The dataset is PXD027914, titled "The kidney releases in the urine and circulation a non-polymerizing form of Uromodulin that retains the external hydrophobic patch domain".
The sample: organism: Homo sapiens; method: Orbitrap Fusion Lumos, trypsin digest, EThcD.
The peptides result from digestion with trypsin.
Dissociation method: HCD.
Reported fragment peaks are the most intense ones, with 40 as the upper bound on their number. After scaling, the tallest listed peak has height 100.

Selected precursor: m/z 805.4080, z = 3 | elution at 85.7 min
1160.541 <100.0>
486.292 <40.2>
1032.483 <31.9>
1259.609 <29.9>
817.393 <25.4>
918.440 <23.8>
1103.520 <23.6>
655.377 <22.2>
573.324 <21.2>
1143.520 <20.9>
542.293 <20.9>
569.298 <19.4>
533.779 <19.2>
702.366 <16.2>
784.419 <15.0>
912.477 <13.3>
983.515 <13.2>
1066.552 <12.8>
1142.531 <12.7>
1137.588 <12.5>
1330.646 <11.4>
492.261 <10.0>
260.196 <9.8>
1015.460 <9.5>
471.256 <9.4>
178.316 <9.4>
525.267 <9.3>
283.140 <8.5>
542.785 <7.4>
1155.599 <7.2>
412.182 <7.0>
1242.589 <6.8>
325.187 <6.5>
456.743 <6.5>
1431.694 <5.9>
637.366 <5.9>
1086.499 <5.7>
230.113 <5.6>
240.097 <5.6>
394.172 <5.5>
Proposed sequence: LTQQALEQATAVGANTDESPELK (confidence 0.99)
Modifications: none | Elemental formula: C101H168N28O40 | Calculated mass: 2413.1973 Da | Precursor mass error: +2.0 ppm | Share of listed intensity explained: 85% | Bond coverage: 17 of 22 | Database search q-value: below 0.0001 | Precursor neutral mass: 2413.202 Da
Peaks accounted for: 1160.54 y11 | 486.29 y4 | 1032.48 y9 | 1259.61 y12 | 817.39 y7 | 918.44 y8 | 1103.52 y10 | 655.38 b6 | 573.32 y5 | 1143.52 y11-17 | 542.29 b5 | 702.37 y6 | 784.42 b7 | 912.48 b8 | 983.52 b9 | 1066.55 b10-18 | 1142.53 y11-18 | 1137.59 b11-18 | 1330.65 y13 | 260.20 y2 | 1015.46 y9-17 | 471.26 b4 | 525.27 b5-17 | 1155.60 b11 | 1242.59 y12-17 | 325.19 b3-18 | 1431.69 y14 | 637.37 b6-18 | 1086.50 y10-17 | 230.11 internal-TQ